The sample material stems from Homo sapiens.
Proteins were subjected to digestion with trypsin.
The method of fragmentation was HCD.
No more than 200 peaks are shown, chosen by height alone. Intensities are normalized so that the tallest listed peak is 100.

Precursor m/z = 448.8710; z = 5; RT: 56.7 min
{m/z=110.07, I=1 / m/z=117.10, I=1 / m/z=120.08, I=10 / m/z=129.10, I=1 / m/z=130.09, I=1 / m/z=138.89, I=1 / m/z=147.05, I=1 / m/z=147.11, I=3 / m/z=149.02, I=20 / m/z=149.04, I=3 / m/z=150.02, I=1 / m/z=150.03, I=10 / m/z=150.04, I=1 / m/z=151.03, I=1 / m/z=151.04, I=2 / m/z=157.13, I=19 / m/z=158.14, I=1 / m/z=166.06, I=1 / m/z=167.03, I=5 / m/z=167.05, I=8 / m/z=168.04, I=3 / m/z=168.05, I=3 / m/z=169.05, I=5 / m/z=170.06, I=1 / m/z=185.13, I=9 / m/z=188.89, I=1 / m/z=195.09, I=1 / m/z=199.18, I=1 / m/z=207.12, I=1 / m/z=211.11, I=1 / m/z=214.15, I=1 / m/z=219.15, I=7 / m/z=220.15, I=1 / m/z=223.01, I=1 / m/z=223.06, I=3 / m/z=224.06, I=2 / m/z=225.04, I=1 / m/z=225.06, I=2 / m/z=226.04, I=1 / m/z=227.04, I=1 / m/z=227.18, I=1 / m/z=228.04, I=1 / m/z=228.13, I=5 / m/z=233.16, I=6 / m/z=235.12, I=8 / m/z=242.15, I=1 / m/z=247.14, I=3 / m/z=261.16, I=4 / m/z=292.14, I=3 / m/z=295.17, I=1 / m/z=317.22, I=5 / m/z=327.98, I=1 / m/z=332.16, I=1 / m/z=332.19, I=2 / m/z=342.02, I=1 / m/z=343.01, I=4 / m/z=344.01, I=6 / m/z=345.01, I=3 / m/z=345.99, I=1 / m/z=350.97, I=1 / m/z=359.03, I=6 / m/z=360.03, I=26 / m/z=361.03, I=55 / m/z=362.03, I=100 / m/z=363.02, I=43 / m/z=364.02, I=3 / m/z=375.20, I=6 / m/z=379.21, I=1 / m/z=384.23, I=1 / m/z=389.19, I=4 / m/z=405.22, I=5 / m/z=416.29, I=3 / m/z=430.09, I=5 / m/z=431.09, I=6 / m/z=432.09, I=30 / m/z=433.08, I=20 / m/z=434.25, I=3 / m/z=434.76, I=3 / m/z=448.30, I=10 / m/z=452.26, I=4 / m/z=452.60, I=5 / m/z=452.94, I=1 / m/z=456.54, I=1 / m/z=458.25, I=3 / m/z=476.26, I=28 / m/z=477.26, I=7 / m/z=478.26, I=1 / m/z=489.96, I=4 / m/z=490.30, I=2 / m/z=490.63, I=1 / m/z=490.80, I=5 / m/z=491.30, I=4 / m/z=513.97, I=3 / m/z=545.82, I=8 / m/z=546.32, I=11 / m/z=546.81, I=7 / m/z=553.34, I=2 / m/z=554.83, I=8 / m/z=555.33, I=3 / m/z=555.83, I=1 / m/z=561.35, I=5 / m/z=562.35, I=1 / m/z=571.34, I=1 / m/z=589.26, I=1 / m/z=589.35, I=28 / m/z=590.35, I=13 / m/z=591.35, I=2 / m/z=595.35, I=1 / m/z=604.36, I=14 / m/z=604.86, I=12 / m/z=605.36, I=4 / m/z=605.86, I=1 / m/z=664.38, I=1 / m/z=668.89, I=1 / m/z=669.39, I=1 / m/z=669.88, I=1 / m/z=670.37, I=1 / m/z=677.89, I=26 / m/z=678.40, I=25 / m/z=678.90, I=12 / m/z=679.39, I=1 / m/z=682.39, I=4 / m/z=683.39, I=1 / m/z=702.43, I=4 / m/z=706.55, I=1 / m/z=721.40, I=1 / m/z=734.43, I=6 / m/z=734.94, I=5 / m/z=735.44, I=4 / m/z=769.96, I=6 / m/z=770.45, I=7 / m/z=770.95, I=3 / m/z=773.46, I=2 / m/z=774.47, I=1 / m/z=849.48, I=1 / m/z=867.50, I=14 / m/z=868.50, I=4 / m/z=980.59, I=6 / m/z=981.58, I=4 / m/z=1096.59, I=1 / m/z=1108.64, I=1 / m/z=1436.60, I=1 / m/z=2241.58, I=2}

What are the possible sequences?
PHGIAIIALFVQIGKEHVGLK
Posterior probability: 0.99

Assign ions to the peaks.
147.11 = y1, 317.22 = y3, 416.29 = y4, 553.34 = y5, 682.39 = y6, 228.13 = y6 3+, 867.50 = y8, 434.25 = y8 2+, 980.59 = y9, 490.80 = y9 2+, 1108.64 = y10, 554.83 = y10 2+, 604.36 = y11 2+, 677.89 = y12 2+, 452.26 = y12 3+, 734.43 = y13 2+, 489.96 = y13 3+, 769.96 = y14 2+, 235.12 = b2, 292.14 = b3, 405.22 = b4, 476.26 = b5, 589.35 = b6, 295.17 = b6 2+, 702.43 = b7, 773.46 = b8, 129.10 = y1-H2O, 130.09 = y1-NH3, 664.38 = y6-H2O, 849.48 = y8-H2O, 545.82 = y10-H2O 2+, 546.32 = y10-NH3 2+, 595.35 = y11-H2O 2+, 668.89 = y12-H2O 2+, 669.39 = y12-NH3 2+, 458.25 = b5-H2O, 571.34 = b6-H2O, 207.12 = a2, 561.35 = a6, 242.15 = internal GIA, 332.19 = internal ALF, 375.20 = internal FVQ, 379.21 = internal HGIA, 110.07 = immonium H, 120.08 = immonium F, 434.76 = y8 2+ iso1, 452.60 = y12 3+ iso1, 452.94 = y12 3+ iso2, 477.26 = b5 iso1, 478.26 = b5 iso2, 490.30 = y13 3+ iso1, 490.63 = y13 3+ iso2, 491.30 = y9 2+ iso1, 546.81 = y10-NH3 2+ iso1, 555.33 = y10 2+ iso1, 555.83 = y10 2+ iso2, 562.35 = a6 iso1, 590.35 = b6 iso1, 591.35 = b6 iso2, 604.86 = y11 2+ iso1, 605.36 = y11 2+ iso2, 605.86 = y11 2+ iso3, 678.40 = y12 2+ iso1, 678.90 = y12 2+ iso2, 683.39 = y6 iso1, 770.45 = y14 2+ iso1, 770.95 = y14 2+ iso2, 868.50 = y8 iso1, 981.58 = y9 iso1